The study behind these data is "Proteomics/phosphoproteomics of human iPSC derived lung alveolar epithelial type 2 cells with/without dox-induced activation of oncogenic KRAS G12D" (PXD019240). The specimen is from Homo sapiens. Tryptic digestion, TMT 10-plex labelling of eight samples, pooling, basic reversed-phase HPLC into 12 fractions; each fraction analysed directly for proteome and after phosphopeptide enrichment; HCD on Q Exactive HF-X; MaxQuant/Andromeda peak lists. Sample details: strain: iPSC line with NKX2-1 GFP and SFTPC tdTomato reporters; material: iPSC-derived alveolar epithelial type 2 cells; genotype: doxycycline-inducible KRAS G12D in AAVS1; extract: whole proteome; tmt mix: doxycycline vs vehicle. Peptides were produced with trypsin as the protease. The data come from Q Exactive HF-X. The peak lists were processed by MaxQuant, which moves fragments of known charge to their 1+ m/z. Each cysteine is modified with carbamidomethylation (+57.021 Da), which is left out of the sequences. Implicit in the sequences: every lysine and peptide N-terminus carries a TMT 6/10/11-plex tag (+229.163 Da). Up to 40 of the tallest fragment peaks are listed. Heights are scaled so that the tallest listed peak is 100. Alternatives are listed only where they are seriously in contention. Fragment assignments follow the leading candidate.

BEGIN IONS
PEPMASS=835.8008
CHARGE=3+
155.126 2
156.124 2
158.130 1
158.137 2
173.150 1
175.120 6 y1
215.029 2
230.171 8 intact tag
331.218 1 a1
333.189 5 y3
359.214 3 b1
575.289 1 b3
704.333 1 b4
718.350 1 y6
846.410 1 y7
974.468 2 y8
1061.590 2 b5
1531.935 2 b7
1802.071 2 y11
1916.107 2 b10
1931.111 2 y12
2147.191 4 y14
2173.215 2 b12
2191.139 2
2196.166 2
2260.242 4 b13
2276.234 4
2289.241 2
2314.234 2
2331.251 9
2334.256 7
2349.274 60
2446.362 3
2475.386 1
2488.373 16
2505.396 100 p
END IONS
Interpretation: ESEEKLKQQQQESAR, 99%
Intensity explained: 56% | Bonds covered: 11 of 14 | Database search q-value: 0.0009 | Protein: Pre-mRNA-splicing regulator WTAP (WTAP, Q15007) | Neutral mass: 2504.381 Da